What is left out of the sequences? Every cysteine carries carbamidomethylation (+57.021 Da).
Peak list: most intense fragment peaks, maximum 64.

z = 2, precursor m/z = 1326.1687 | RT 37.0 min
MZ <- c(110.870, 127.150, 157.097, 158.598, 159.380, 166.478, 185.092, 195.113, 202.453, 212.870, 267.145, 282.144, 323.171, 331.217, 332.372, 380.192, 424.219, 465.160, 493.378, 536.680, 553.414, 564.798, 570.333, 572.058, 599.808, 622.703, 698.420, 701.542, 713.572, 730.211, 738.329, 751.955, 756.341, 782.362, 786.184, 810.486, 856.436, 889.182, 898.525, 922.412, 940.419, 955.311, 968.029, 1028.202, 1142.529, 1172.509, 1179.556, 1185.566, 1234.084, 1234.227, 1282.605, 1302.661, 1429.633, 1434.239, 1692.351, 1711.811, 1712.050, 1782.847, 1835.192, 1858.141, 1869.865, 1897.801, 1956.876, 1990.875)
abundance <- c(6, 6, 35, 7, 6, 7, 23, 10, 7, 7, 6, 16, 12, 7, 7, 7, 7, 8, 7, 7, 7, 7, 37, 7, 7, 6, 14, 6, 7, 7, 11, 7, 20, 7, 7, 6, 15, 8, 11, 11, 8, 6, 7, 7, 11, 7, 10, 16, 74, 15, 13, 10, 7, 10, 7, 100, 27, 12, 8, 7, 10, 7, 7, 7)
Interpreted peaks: 570.333 [y5]; 698.420 [y6]; 898.525 [y8]; 856.436 [y16^2]; 1185.566 [y23^2]; 185.092 [b2]; 282.144 [b3]; 782.362 [b8]; 940.419 [b10]; 922.412 [b10-H2O]; 157.097 [a2]; 323.171 [PPQ internal]; 380.192 [APPN internal]; 424.219 [PPQT internal]
Best candidate: SPPPQTSSSAPPNTSSTESLKPLANR - 60%
Observed mass: 2650.323 Da

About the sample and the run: Source organism: Homo sapiens. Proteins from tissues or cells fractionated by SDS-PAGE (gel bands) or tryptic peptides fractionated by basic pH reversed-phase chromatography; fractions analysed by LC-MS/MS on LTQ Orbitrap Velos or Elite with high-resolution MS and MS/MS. Conditions of this sample: clinical group: histologically normal; time: adult; material: CD8+ T cells; extract: basic reversed-phase peptide fractionation; method: basic reversed-phase fractionation, LTQ Orbitrap Elite; fraction: 02. Proteins were digested with trypsin. Which fragmentation method? HCD.